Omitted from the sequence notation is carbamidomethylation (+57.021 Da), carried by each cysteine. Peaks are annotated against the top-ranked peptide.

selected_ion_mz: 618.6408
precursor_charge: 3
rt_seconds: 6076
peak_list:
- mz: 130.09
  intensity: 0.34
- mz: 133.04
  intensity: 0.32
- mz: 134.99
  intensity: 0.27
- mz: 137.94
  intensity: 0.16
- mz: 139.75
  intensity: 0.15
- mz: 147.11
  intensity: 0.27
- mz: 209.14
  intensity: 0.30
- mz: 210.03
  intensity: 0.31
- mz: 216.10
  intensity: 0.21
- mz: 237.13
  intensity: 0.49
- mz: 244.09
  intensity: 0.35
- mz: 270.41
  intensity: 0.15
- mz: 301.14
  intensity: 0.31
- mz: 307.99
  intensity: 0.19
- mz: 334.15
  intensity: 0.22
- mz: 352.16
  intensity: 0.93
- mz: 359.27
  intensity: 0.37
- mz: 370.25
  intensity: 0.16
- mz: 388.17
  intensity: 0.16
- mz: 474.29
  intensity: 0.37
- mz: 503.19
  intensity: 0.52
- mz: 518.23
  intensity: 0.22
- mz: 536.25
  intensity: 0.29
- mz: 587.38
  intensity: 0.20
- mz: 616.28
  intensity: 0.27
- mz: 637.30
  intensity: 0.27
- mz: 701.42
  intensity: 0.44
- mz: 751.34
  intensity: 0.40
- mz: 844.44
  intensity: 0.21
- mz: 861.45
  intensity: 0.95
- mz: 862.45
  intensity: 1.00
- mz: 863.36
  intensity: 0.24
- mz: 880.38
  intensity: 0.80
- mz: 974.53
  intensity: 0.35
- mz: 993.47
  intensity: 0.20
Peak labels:
  130.09 y1-NH3
  133.04 imm(C(cam))
  147.11 y1
  209.14 a2
  216.10 internal-TN
  237.13 b2
  244.09 internal-NE
  334.15 b3-H2O
  352.16 b3
  359.27 y3
  388.17 internal-LCN
  474.29 y4
  503.19 internal-CNLD
  518.23 b5-H2O
  536.25 b5
  587.38 y5
  637.30 b6
  701.42 y6
  751.34 b7
  861.45 y7
  862.45 y7 isotope
  863.36 b8-NH3
  880.38 b8
  974.53 y8
  993.47 b9
Possible peptides:
#1 HVDPSTNELCNLDLVK - 0.99
PTMs: only the fixed ones
Elemental formula: C78H128N22O28S
Calculated monoisotopic mass: 1852.8989 Da
Explained intensity: 82%
Bonds covered: 12 of 15
Order not fixed by the main ion series: H1-V2, P4-S5, L14-V15

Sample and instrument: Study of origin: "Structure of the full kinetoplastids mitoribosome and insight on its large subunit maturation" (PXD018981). Species listed for the study: Leishmania tarentolae and Trypanosoma cruzi cruzi. Cleavage enzyme: trypsin. Instrument = Q Exactive.